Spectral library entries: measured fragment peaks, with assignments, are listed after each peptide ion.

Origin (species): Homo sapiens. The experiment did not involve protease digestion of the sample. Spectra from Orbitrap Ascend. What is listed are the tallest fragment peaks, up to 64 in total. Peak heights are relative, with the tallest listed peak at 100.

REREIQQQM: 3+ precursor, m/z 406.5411
{110.0715, 3};{120.0809, 11};{126.0553, 2};{129.0660, 3};{129.1023, 10};{133.0319, 8};
{136.0759, 9};{150.0584, 11} = y1;{167.0816, 7};{213.0870, 9};{221.6302, 2} = b3++;{233.1649, 6};
{234.1448, 2};{239.1153, 2};{240.0982, 7};{243.0798, 2};{247.1087, 4};{260.1075, 4} = y2-H2O;
{261.0908, 8} = y2-NH3;{272.1532, 10};{286.1509, 14} = b2;{320.1828, 2};{328.6963, 6};{361.1169, 2};
{363.1880, 3};{372.1226, 2};{384.1920, 3};{392.7061, 18};{397.7000, 6};{398.2081, 11} = b6-NH3++;
{400.2324, 2};{425.2242, 2} = b3-NH3;{448.2406, 5};{449.7419, 2};{518.2537, 2};{520.8242, 2};
{547.7881, 4};{551.2667, 12};{554.2682, 6} = b4-NH3;{667.3539, 7} = b5-NH3;{684.3820, 38} = b5;{701.4042, 13};
{779.8040, 2};{784.4497, 23};{795.4160, 6} = b6-NH3;{812.4372, 99} = b6;{829.4642, 45};{878.4489, 4};
{881.4362, 2};{898.5087, 3};{912.5009, 66} = a7;{923.4697, 28} = b7-NH3;{940.4962, 100} = b7;{957.5232, 86};
{1023.5404, 7};{1034.4966, 9};{1040.5590, 45} = a8;{1051.5330, 20} = b8-NH3;{1060.5162, 24};{1068.5559, 46} = b8;
{1077.5447, 49};{1107.5642, 2};{1118.5205, 33};{1135.5491, 22}
Posterior probability: 99%

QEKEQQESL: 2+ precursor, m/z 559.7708
{129.1023, 8};{130.0502, 3};{132.1020, 11} = y1;{171.0767, 3};{173.1286, 9};{195.0768, 4};
{199.0719, 4};{201.1243, 4} = y2-H2O;{212.1037, 4};{219.1341, 32} = y2;{230.1141, 4} = a2;{240.0986, 8} = b2-H2O;
{241.0820, 9} = b2-NH3;{257.1256, 3};{258.1087, 8} = b2;{368.1931, 3} = b3-H2O;{385.2200, 7};{424.1830, 3};
{424.6738, 3};{427.7039, 3};{433.1898, 6};{442.1972, 3} = b7-NH3++;{450.7086, 3} = b7++;{458.2246, 3} = y4-H2O;
{468.1931, 5};{479.2280, 4};{480.2094, 6};{484.7435, 5};{497.2355, 4} = b4-H2O;{498.2216, 4} = b4-NH3;
{502.7195, 3};{503.2570, 3};{515.2491, 3} = b4;{550.2909, 6};{591.2461, 3};{608.2679, 4};
{609.2538, 6};{625.2953, 5} = b5-H2O;{626.2795, 10} = b5-NH3;{643.3066, 11} = b5;{659.3258, 9};{719.3016, 4};
{735.3234, 3};{736.3240, 4};{737.3123, 8};{753.3533, 9} = b6-H2O;{754.3390, 12} = b6-NH3;{771.4005, 4};
{861.4293, 6} = y7;{865.3725, 4};{866.3575, 5};{882.3980, 16} = b7-H2O;{883.3819, 12} = b7-NH3;{885.4421, 9};
{897.4335, 4};{900.4124, 5} = b7;{952.4047, 17};{969.4326, 11} = b8-H2O;{970.4163, 3} = b8-NH3;{986.4909, 7};
{990.4796, 4} = y8;{1082.5201, 13};{1100.5189, 53};{1117.5857, 100}
Posterior probability: 99%